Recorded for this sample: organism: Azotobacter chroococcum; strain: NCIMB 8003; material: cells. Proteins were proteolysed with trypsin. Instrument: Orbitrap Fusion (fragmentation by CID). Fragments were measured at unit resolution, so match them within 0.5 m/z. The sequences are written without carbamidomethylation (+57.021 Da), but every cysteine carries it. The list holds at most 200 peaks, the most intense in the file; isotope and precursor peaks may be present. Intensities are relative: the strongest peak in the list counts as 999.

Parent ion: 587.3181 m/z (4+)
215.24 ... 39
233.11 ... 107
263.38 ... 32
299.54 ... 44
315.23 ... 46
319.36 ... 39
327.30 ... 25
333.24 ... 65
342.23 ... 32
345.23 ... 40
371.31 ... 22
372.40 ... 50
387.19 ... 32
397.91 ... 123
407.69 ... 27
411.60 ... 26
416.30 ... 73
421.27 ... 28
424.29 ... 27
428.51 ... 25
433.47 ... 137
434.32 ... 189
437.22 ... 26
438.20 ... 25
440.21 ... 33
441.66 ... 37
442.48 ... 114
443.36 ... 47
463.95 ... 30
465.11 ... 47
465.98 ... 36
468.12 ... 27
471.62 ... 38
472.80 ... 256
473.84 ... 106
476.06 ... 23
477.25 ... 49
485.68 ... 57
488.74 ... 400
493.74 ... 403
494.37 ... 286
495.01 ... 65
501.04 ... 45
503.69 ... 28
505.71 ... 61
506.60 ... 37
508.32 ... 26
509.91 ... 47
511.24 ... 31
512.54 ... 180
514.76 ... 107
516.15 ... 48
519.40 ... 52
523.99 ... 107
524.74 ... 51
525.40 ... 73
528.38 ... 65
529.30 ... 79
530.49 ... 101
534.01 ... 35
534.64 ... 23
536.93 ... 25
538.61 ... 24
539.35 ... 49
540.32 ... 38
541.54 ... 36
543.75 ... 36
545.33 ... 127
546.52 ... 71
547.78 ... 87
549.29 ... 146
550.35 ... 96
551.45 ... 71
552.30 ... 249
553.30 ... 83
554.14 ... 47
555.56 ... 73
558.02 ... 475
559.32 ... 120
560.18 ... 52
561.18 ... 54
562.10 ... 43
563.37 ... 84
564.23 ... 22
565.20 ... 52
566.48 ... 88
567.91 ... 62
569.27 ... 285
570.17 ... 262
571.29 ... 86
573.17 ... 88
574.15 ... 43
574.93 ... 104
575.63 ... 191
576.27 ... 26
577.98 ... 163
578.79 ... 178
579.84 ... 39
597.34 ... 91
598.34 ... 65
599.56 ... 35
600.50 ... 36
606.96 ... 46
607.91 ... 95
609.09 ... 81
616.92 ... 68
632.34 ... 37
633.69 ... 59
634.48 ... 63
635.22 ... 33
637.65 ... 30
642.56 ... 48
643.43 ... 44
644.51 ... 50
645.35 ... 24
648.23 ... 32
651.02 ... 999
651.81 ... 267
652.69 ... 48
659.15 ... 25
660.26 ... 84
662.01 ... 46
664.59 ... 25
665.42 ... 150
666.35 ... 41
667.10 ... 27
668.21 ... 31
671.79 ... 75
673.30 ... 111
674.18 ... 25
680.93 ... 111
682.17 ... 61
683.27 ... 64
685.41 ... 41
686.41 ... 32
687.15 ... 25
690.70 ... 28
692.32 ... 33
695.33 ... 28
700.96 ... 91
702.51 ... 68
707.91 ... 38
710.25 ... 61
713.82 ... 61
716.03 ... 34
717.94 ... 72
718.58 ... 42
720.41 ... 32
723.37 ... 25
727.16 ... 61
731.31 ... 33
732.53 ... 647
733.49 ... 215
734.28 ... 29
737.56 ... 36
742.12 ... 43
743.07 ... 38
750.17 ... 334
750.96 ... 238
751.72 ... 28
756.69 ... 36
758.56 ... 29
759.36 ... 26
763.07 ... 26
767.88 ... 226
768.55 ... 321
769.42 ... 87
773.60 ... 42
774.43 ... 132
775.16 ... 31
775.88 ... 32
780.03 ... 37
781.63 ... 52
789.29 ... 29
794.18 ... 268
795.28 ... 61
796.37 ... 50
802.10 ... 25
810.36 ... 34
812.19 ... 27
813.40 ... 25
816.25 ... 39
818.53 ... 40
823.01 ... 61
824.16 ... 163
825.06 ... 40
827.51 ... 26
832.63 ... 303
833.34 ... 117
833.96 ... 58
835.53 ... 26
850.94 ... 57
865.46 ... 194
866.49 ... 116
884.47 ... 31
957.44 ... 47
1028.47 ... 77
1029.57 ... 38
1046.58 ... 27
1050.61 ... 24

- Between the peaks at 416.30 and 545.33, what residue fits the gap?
  The gap equals 129.03 and corresponds to glutamate (E), which has a residue mass of 129.04.

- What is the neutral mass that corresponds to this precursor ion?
  2345.243 Da. Working: subtract the proton mass 1.00728 from the m/z, then multiply by 4.

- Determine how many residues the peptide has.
  Residues: 20.

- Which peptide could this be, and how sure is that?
  - ELKQALEAYWQGRLDEAGLR | 99%

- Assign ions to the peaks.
  651.02 y11++, 732.53 y12++, 558.02 y10++, 493.74 y9++, 488.74 y12+++, 832.63 y14++, 552.30 b5-H2O, 767.88 y13++, 865.46 b8-H2O, 512.54 y13+++, 665.42 b6-H2O, 545.33 y5, 866.49 b8-H2O isotope, 442.48 b8++, 680.93 b11++, 523.99 b9++, 660.26 y6, 553.30 b5-H2O isotope, 416.30 y4, 345.23 y3, 1046.58 b9, 371.31 b3

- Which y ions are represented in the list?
  y3, y4, y5, y6, y9, y10, y11, y12, y13 and y14.